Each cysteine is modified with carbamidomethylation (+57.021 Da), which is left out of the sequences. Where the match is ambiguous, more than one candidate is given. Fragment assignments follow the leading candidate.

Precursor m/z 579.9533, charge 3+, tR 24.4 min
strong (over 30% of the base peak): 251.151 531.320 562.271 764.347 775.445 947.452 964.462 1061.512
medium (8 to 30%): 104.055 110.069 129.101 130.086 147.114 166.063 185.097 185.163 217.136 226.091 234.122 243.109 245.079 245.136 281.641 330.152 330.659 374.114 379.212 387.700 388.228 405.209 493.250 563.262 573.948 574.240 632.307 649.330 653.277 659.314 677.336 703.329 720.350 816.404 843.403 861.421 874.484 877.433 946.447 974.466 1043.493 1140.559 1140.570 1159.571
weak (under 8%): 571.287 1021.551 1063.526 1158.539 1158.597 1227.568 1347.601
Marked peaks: 147.114 (y(1) +K), 649.330 (y(5)), 764.347 (y(6) +D), 877.433 (y(7) +I), 964.462 (y(8) +S), 1061.512 (y(9) +P), 251.151 (b(2) +LH), 379.212 (b(3) +Q), 493.250 (b(4) +N), 677.336 (b(6) +SP), 387.700 (b(7) 2+ +P), 861.421 (b(8) +S), 1347.601 (b(12)), 129.101 (y(1)-H2O), 130.086 (y(1)-NH3), 632.307 (y(5)-NH3), 946.447 (y(8)-H2O), 947.452 (y(8)-NH3), 1043.493 (y(9)-H2O), 1140.559 (y(10)-H2O), 562.271 (b(5)-H2O), 563.262 (b(5)-NH3), 281.641 (b(5)-H2O 2+), 659.314 (b(6)-H2O), 330.659 (b(6)-NH3 2+), 843.403 (b(8)-H2O), 573.948 (precursor-H2O 3+), 243.109 (QN internal), 245.079 (DE internal), 104.055 (imm(M)), 110.069 (imm(H))
Peptide call: LHQNSPPSIDEEIMK (confidence 99%)
Error: -1.3 ppm
Share of listed intensity explained: 66%
Backbone bonds with an ion: 10 of 14
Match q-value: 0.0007
Protein match: Uncharacterized protein LOC101504608 (LOC101504608, A0A1S2Y9X7)
Protein's organism: Cicer arietinum
Residues the ladder does not order: L1-H2, S5-P6, I13-M14

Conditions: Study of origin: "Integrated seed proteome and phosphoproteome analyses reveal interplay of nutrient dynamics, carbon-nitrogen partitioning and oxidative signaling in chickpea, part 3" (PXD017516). The sample was prepared from Cicer arietinum. Protease: trypsin. Acquired on TripleTOF 6600.